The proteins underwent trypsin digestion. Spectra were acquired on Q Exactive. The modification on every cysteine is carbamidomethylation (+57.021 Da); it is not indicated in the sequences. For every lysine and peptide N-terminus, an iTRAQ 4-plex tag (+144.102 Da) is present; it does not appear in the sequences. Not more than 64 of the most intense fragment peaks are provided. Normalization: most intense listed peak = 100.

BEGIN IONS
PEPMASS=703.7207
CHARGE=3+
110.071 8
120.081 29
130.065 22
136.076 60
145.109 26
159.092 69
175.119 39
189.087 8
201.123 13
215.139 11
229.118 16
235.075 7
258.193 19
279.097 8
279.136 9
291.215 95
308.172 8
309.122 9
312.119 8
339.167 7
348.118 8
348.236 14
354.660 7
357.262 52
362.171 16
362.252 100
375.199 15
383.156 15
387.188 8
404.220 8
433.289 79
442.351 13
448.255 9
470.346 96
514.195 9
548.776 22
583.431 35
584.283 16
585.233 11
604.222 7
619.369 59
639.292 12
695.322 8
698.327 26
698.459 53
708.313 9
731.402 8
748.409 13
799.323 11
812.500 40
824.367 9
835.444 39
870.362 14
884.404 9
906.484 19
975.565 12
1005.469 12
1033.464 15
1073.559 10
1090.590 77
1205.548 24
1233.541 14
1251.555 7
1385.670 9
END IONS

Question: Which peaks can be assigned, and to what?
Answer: 291.215 (y1 +K) | 362.252 (y2 +A) | 433.289 (y3 +A) | 619.369 (y4 +W) | 748.409 (y5 +E) | 835.444 (y6 +S) | 906.484 (y7 +A) | 258.193 (b1 +L) | 357.262 (b2 +V) | 470.346 (b3 +I) | 583.431 (b4 +L) | 698.459 (b5 +D) | 812.500 (b6 +N) | 975.565 (b7 +Y) | 1090.590 (b8 +D) | 1073.559 (b8-NH3) | 442.351 (a3) | 201.123 (LD-CO internal) | 229.118 (LD internal) | 279.097 (YD internal) | 387.188 (DLAS internal) | 136.076 (immonium Y) | 159.092 (immonium W) | 145.109 (cleaved tag)

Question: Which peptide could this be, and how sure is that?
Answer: LVILDNYDLASEWAAK - near certain

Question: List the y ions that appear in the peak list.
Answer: y1, y2, y3, y4, y5, y6 and y7.

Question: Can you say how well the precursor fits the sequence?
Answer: The m/z calculates to 703.7205, so the error is +0.3 ppm.

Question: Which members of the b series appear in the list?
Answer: b1, b2, b3, b4, b5, b6, b7 and b8.